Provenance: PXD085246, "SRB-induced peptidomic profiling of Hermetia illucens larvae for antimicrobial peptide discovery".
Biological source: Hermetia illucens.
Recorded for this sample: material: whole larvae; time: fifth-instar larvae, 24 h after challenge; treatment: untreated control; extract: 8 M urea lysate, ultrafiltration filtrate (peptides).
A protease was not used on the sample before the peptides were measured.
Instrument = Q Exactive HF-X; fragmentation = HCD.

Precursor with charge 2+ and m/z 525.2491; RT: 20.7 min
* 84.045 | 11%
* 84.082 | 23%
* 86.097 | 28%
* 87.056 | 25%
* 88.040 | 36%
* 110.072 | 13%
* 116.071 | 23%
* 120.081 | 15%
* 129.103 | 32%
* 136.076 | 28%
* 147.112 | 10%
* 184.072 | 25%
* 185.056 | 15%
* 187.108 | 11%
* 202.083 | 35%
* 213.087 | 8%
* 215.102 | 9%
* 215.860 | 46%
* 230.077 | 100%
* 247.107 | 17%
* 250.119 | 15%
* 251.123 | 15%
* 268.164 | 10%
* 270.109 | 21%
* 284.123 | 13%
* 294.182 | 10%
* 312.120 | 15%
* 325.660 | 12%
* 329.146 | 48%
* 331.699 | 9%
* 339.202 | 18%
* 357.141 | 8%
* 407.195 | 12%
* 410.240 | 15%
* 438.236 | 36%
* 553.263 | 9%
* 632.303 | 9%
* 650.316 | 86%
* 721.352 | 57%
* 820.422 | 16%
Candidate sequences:
1) NDVAPDGSFK - almost certain
Mods: none
Calculated mass: 1048.4825 Da
Mass error: +1.1 ppm
Matched intensity: 69%
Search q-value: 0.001
Protein match: Uncharacterized protein (HERILL_LOCUS5475, A0A7R8YSD0)
Organism: Hermetia illucens
Precursor neutral mass: 1048.484 Da
Order not fixed by the main ion series: N1-D2, G7-S8
Interpreted peaks: 147.112 is y1+ +K; 294.182 is y2+ +F; 438.236 is y4+ +GS; 553.263 is y5+ +D; 650.316 is y6+ +P; 325.660 is y6++; 721.352 is y7+ +A; 820.422 is y8+ +V; 230.077 is b2+ +ND; 329.146 is b3+ +V; 129.103 is y1-H2O+; 632.303 is y6-H2O+; 312.120 is b3-NH3+; 87.056 is a1+; 202.083 is a2+; 187.108 is int(DV-CO); 213.087 is int(PD); 215.102 is int(DV); 268.164 is int(VAP); 270.109 is int(PDG); 284.123 is int(APD); 357.141 is int(PDGS); 84.082 is imm(K-NH3); 88.040 is imm(D); 120.081 is imm(F)